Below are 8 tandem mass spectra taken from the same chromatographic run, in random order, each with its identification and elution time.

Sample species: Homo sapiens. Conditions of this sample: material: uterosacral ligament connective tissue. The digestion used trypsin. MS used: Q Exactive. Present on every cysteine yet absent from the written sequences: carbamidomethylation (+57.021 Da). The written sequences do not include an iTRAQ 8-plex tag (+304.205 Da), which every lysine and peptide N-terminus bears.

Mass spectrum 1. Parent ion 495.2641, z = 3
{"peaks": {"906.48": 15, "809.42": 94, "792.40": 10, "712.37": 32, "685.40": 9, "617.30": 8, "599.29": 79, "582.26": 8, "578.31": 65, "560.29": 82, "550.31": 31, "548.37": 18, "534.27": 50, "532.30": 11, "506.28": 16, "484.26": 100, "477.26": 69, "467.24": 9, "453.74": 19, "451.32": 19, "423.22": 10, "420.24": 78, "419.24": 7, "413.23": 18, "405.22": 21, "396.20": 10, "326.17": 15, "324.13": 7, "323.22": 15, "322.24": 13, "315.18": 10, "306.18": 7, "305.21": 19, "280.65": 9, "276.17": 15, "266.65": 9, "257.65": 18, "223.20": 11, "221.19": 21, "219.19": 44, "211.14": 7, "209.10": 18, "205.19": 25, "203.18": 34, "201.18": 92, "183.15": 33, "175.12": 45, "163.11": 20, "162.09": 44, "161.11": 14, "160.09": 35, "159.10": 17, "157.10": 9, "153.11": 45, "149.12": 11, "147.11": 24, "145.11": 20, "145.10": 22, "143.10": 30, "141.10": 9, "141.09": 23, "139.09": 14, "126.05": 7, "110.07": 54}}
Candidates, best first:
1. DGTPPIDAHTR 99%
Peak labels:
m/z 175.12: y(1)
m/z 276.17: y(2)
m/z 413.23: y(3)
m/z 484.26: y(4)
m/z 599.29: y(5)
m/z 712.37: y(6)
m/z 809.42: y(7)
m/z 405.22: y(7)++
m/z 906.48: y(8)
m/z 453.74: y(8)++
m/z 420.24: b(1)
m/z 477.26: b(2)
m/z 578.31: b(3)
m/z 467.24: y(4)-NH3
m/z 582.26: y(5)-NH3
m/z 792.40: y(7)-NH3
m/z 560.29: b(3)-H2O
m/z 550.31: a(3)
m/z 183.15: PI-CO internal
m/z 209.10: AH internal
m/z 211.14: PI internal
m/z 324.13: DAH internal
m/z 326.17: PID internal
m/z 423.22: PPID internal
m/z 110.07: Imm-H
Eluted at 18.7 min

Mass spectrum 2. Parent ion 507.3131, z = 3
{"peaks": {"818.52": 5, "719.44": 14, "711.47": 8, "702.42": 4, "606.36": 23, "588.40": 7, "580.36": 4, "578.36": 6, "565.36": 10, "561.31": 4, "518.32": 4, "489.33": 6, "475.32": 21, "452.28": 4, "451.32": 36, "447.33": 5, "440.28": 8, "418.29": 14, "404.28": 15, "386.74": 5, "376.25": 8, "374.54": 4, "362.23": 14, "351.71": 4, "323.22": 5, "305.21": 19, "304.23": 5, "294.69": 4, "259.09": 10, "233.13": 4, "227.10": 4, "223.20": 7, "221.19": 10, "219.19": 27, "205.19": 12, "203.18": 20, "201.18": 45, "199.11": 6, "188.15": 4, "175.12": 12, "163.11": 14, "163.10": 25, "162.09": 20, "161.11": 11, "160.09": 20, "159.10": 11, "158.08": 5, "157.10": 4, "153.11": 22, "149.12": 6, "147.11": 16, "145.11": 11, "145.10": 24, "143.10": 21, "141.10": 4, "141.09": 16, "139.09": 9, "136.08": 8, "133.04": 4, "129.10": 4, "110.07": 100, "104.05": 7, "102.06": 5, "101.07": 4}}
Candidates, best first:
1. GLMLVHNK 99%
Peak labels:
m/z 451.32: y(1)
m/z 565.36: y(2)
m/z 702.42: y(3)
m/z 351.71: y(3)++
m/z 362.23: b(1)
m/z 475.32: b(2)
m/z 606.36: b(3)
m/z 719.44: b(4)
m/z 818.52: b(5)
m/z 578.36: a(3)
m/z 104.05: Imm-M
m/z 110.07: Imm-H
m/z 305.21: intact tag
Eluted at 35.1 min

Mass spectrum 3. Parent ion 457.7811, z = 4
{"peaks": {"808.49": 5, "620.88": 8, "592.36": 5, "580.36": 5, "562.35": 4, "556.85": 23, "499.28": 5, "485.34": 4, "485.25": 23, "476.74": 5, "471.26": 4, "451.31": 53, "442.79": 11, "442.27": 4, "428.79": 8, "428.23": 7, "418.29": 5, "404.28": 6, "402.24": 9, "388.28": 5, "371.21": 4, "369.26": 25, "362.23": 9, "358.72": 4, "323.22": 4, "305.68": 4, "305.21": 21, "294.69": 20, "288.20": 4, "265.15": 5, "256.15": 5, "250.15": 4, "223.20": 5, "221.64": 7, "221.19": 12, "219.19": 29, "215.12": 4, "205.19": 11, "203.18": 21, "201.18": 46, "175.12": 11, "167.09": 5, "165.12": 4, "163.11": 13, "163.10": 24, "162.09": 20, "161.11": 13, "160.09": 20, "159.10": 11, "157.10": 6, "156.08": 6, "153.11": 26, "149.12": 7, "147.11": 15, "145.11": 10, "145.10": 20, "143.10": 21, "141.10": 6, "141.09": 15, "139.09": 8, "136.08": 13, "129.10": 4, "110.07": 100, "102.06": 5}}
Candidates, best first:
1. KFLDAGHK 90%
Peak labels:
m/z 451.31: y(1)
m/z 294.69: y(2)++
m/z 358.72: y(4)++
m/z 369.26: b(1)++
m/z 442.79: b(2)++
m/z 556.85: b(4)++
m/z 592.36: b(5)++
m/z 620.88: b(6)++
m/z 110.07: Imm-H
m/z 305.21: intact tag
Eluted at 27.8 min

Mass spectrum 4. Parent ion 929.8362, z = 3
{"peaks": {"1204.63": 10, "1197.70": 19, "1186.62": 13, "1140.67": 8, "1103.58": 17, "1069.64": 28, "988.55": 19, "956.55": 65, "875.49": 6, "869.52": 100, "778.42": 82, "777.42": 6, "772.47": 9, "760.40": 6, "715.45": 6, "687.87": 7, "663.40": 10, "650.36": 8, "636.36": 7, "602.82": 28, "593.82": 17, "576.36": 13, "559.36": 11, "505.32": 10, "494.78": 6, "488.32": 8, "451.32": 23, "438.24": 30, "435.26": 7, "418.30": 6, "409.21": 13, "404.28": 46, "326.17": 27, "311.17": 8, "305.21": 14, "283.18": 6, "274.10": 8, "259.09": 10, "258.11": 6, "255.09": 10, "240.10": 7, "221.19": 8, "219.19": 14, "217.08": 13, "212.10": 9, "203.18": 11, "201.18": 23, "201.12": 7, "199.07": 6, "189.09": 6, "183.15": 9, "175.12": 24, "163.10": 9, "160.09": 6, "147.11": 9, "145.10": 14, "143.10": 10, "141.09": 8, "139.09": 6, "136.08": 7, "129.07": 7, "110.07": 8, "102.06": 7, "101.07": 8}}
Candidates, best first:
1. VTASDPLDTLGSEGALSPGGVASLLR 99%
Peak labels:
m/z 175.12: y(1)
m/z 488.32: y(4)
m/z 559.36: y(5)
m/z 715.45: y(7)
m/z 772.47: y(8)
m/z 869.52: y(9)
m/z 435.26: y(9)++
m/z 956.55: y(10)
m/z 1069.64: y(11)
m/z 1140.67: y(12)
m/z 1197.70: y(13)
m/z 404.28: b(1)
m/z 505.32: b(2)
m/z 576.36: b(3)
m/z 663.40: b(4)
m/z 778.42: b(5)
m/z 875.49: b(6)
m/z 988.55: b(7)
m/z 1103.58: b(8)
m/z 1204.63: b(9)
m/z 760.40: b(5)-H2O
m/z 1186.62: b(9)-H2O
m/z 101.07: GA-CO internal
m/z 129.07: GA internal
m/z 189.09: DT-CO internal
m/z 199.07: DT-H2O internal
m/z 201.12: LS internal
m/z 212.10: PGG internal
m/z 217.08: DT internal
m/z 240.10: EGA-H2O internal
m/z 258.11: EGA internal
m/z 274.10: ASD internal
m/z 311.17: PGGV internal
m/z 326.17: DPL internal
m/z 102.06: Imm-E
Eluted at 83.2 min

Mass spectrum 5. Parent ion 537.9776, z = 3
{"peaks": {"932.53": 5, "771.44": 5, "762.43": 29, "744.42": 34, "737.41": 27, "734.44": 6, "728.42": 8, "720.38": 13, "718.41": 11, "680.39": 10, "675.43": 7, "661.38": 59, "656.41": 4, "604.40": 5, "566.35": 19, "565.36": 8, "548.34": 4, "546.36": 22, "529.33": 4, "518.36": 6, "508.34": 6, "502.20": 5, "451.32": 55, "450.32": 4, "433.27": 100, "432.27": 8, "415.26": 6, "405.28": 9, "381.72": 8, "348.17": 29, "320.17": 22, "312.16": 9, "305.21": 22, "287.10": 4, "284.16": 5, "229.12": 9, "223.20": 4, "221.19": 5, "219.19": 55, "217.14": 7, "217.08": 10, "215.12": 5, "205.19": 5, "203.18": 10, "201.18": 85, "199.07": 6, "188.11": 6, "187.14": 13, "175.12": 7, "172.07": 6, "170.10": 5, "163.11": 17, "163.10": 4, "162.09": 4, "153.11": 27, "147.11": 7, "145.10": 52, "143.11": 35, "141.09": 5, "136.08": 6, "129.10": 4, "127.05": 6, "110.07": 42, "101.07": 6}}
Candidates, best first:
1. QLDTLGNDK 99%
Peak labels:
m/z 451.32: y(1)
m/z 566.35: y(2)
m/z 680.39: y(3)
m/z 737.41: y(4)
m/z 433.27: b(1)
m/z 546.36: b(2)
m/z 661.38: b(3)
m/z 762.43: b(4)
m/z 932.53: b(6)
m/z 548.34: y(2)-H2O
m/z 720.38: y(4)-NH3
m/z 529.33: b(2)-NH3
m/z 744.42: b(4)-H2O
m/z 405.28: a(1)
m/z 518.36: a(2)
m/z 734.44: a(4)
m/z 287.10: GND internal
m/z 101.07: Imm-Q
m/z 305.21: intact tag
Eluted at 30.7 min

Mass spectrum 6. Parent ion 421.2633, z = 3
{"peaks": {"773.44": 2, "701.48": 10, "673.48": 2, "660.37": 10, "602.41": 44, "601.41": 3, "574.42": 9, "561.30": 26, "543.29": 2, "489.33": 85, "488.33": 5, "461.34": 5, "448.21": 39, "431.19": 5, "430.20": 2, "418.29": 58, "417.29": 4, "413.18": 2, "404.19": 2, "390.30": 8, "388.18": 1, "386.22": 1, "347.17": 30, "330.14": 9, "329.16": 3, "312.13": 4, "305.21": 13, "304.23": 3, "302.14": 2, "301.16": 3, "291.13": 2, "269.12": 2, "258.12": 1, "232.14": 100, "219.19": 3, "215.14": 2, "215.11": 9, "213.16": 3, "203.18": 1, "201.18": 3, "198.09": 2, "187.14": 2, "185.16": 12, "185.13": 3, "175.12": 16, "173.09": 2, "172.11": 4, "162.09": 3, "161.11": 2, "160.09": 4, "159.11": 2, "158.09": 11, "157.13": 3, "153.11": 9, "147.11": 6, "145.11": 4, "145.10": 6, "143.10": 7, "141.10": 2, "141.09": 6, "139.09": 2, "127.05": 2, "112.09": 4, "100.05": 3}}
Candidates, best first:
1. IALVITDGR 99%
Peak labels:
m/z 175.12: y(1)
m/z 232.14: y(2)
m/z 347.17: y(3)
m/z 448.21: y(4)
m/z 561.30: y(5)
m/z 660.37: y(6)
m/z 418.29: b(1)
m/z 489.33: b(2)
m/z 602.41: b(3)
m/z 701.48: b(4)
m/z 158.09: y(1)-NH3
m/z 215.11: y(2)-NH3
m/z 329.16: y(3)-H2O
m/z 330.14: y(3)-NH3
m/z 430.20: y(4)-H2O
m/z 431.19: y(4)-NH3
m/z 543.29: y(5)-H2O
m/z 390.30: a(1)
m/z 461.34: a(2)
m/z 574.42: a(3)
m/z 157.13: AL-CO internal
m/z 185.13: AL internal
m/z 185.16: LV-CO internal
m/z 187.14: IT-CO internal
m/z 213.16: LV internal
m/z 215.14: IT internal
m/z 112.09: Imm-R-NH3
Eluted at 53.3 min

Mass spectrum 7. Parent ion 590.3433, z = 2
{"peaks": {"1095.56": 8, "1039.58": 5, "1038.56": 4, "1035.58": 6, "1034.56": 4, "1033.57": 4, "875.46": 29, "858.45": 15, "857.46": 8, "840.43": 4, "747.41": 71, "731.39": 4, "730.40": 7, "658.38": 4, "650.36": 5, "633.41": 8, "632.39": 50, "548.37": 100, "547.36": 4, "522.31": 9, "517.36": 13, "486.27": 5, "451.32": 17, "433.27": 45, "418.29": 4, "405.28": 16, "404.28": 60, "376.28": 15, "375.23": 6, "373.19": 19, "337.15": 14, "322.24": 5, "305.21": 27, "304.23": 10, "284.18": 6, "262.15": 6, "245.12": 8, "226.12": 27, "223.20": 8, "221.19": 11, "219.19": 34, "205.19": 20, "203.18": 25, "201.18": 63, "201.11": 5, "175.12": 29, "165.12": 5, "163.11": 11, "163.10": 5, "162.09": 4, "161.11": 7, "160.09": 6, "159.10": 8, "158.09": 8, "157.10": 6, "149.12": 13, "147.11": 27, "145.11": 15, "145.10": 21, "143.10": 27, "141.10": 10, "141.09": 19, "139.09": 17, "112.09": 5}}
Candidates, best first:
1. QPQFISR 99%
Peak labels:
m/z 175.12: y(1)
m/z 262.15: y(2)
m/z 375.23: y(3)
m/z 522.31: y(4)
m/z 650.36: y(5)
m/z 747.41: y(6)
m/z 433.27: b(1)
m/z 158.09: y(1)-NH3
m/z 245.12: y(2)-NH3
m/z 405.28: a(1)
m/z 373.19: PQF internal
m/z 486.27: PQFI internal
m/z 112.09: Imm-R-NH3
Eluted at 25.1 min

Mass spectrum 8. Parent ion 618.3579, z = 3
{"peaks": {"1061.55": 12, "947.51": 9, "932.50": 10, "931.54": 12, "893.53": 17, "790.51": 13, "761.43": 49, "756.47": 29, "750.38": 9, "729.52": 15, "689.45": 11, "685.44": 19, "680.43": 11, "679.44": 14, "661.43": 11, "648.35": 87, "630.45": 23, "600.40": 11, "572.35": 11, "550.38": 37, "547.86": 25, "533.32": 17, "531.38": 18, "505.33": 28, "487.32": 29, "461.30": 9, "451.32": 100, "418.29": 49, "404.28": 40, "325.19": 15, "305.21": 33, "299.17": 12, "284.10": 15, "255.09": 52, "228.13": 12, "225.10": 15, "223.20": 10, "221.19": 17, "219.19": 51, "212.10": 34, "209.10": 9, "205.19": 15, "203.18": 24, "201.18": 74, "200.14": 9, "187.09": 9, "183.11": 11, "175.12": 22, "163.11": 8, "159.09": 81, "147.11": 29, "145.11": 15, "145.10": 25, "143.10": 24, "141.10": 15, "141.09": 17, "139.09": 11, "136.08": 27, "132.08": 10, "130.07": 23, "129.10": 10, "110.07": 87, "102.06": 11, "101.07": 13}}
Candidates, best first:
1. IDDIWNLEVK 99%
Peak labels:
m/z 451.32: y(1)
m/z 550.38: y(2)
m/z 418.29: b(1)
m/z 533.32: b(2)
m/z 648.35: b(3)
m/z 761.43: b(4)
m/z 947.51: b(5)
m/z 1061.55: b(6)
m/z 505.33: a(2)
m/z 102.06: Imm-E
m/z 159.09: Imm-W
m/z 305.21: intact tag
Eluted at 69.3 min